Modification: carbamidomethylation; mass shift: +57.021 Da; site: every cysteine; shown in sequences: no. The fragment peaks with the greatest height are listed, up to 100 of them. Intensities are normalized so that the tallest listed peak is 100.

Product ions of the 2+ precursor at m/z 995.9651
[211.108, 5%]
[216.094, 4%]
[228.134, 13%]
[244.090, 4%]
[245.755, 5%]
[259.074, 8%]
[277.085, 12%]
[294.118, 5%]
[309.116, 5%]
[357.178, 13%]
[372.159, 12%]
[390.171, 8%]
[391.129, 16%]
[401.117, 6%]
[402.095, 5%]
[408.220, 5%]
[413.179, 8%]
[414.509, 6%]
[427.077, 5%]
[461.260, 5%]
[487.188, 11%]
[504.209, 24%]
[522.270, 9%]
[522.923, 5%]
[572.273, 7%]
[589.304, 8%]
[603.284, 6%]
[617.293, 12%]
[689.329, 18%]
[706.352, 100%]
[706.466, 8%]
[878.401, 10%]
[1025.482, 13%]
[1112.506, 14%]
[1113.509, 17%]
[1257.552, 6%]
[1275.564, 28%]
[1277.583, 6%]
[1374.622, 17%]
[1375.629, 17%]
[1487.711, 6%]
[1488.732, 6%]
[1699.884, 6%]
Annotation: b2-NH3 = 211.108, b2 = 228.134, internal EM(ox)-H2O = 259.074, internal EM(ox) = 277.085, b3 = 357.178, internal EM(ox)I-H2O = 372.159, internal EM(ox)I = 390.171, internal NEM(ox) = 391.129, y3 = 408.220, internal PSNN = 413.179, b4-NH3 = 487.188, b4 = 504.209, y4 = 522.270, a5 = 589.304, b5 = 617.293, y6-NH3 = 689.329, y6 = 706.352, y8 = 878.401, y9 = 1025.482, y10 = 1112.506, b9 = 1113.509, y11-H2O = 1257.552, y11 = 1275.564, y12 = 1374.622, y12 iso1 = 1375.629, y13 = 1487.711
Assignment: LNEM(ox)IVYSFGDPSNNFK [0.99]
Molecular formula: C89H131N21O29S
Monoisotopic mass: 1989.9142 Da
Intensity explained: 81%
Backbone bonds with an ion: 11 of 16
Measured neutral mass: 1989.916 Da
Residues whose order the peaks leave open: L1-N2, G10-D11, P12-S13, N15-K17

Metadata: Protease used: trypsin. Which instrument and fragmentation? Q Exactive HF and HCD.